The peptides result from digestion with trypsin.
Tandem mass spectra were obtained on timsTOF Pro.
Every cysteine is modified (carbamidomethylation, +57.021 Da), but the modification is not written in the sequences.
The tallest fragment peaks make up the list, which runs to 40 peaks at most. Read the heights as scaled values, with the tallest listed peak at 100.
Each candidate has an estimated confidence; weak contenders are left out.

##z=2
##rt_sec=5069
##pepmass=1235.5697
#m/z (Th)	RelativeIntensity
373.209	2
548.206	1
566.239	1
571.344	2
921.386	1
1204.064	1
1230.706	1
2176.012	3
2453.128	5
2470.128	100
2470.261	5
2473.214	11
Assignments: 2470.128 (prec) | 2176.012 (y20) | 921.386 (b9-H2O)
Plausible peptides:
1. FM[+15.9949]AQATSEGSSEYYEDLATLLK, uncertain